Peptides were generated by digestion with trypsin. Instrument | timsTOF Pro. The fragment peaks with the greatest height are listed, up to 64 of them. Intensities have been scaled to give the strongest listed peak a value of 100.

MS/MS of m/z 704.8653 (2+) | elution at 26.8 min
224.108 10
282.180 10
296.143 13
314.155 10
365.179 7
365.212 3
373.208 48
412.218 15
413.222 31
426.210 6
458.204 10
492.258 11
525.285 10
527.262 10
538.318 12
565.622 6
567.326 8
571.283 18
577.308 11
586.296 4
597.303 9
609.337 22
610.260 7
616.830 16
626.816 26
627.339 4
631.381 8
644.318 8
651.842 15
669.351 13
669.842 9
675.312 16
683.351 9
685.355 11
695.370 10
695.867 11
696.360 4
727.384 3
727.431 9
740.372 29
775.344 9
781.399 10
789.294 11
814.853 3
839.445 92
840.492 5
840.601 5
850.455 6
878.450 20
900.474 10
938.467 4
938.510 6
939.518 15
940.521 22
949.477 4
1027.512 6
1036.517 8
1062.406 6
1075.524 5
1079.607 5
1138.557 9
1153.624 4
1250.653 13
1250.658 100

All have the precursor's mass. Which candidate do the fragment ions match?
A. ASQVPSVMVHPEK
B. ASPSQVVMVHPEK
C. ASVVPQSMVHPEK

Option B: ASPSQVVMVHPEK. b and y ions matched to peaks: 7 for A, 10 for B and 6 for C.

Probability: 99%
Fragment annotation: y11 = 1250.658; y7 = 839.445; y3 = 373.208; y6 = 740.372; y5 = 609.337; y11-H2O²⁺ = 616.830; PSQV internal = 412.218; b7 = 669.351; y4-H2O = 492.258; prec-H2O²⁺ = 695.867; y10²⁺ = 577.308; y9-NH3²⁺ = 525.285; b10 = 1036.517; y8 = 938.510; y10 = 1153.624; prec-NH3²⁺ = 696.360